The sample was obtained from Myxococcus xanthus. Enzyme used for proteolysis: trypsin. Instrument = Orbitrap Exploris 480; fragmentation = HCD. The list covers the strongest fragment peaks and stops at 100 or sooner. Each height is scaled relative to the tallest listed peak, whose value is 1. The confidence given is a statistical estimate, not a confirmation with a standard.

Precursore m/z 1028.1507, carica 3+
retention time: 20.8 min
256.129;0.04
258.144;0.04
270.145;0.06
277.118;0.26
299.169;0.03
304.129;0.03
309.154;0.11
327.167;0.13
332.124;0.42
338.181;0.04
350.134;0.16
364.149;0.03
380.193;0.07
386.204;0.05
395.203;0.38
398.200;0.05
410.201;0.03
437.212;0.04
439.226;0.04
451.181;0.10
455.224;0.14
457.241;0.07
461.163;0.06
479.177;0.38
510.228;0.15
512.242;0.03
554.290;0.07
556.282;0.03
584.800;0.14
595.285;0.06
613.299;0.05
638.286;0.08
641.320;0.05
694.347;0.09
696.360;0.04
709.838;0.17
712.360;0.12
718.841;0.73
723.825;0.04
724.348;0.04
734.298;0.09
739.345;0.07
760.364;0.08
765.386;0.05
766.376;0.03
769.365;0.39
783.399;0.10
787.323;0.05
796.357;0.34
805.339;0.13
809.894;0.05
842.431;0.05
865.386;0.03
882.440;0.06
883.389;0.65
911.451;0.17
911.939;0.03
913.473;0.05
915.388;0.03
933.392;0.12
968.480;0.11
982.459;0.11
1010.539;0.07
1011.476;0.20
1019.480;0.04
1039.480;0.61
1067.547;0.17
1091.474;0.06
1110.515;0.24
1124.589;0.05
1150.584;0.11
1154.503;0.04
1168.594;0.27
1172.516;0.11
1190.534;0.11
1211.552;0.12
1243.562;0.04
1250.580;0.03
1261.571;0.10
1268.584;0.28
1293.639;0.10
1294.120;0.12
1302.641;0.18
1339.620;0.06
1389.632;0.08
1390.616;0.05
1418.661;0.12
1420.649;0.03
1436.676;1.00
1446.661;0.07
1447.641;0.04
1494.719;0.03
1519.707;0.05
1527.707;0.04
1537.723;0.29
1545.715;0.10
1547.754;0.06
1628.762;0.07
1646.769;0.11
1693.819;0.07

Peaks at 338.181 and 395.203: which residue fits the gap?
A gap of 57.022 fits glycine (G), residue mass 57.021.

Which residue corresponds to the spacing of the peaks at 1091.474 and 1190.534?
The gap comes to 99.060. The residue that fits is valine (V), residue mass 99.068.

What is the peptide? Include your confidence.
DSFEPGTAQGTVAQGVTPAGTAGVSGTQN(deam)GYR (99%)

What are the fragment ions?
y2: 338.181
y3: 395.203
y4: 510.228
y5: 638.286
y6: 739.345
y7: 796.357
y8: 883.389
y9: 982.459
y10: 1039.480
y11: 1110.515
y12: 1211.552
y13: 1268.584
y14: 1339.620
y15: 1436.676
y15++: 718.841
y16: 1537.723
y16++: 769.365
y18: 1693.819
y28++: 1302.641
b3: 350.134
b4: 479.177
b7: 734.298
b8: 805.339
b9: 933.392
b11: 1091.474
b12: 1190.534
b13: 1261.571
b14: 1389.632
b15: 1446.661
b16: 1545.715
b17: 1646.769
y8-H2O: 865.386
y13-H2O: 1250.580
y15-H2O: 1418.661
y15-H2O++: 709.838
y16-H2O: 1519.707
y16-H2O++: 760.364
y17-H2O++: 809.894
y28-H2O++: 1293.639
y28-NH3++: 1294.120
b3-H2O: 332.124
b4-H2O: 461.163
b8-H2O: 787.323
b9-H2O: 915.388
b12-H2O: 1172.516
b13-H2O: 1243.562
b16-H2O: 1527.707
b17-H2O: 1628.762
a4: 451.181
internal-PGT: 256.129
internal-GTV: 258.144
internal-TPA: 270.145
internal-FE: 277.118
internal-VAQ: 299.169
internal-PGTA: 327.167
internal-SFE: 364.149
internal-QGTV: 386.204
internal-PAGTA: 398.200
internal-PGTAQ: 455.224

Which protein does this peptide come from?
Peptidoglycan-binding protein LysM (BHS09_02865, A0AAE6KQD1), residues 83 to 114; the same sequence is also encoded elsewhere (other genes: 1).

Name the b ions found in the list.
b3, b4, b7, b8, b9, b11, b12, b13, b14, b15, b16 and b17.

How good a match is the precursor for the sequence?
+0.9 ppm, based on a calculated m/z of 1028.1498.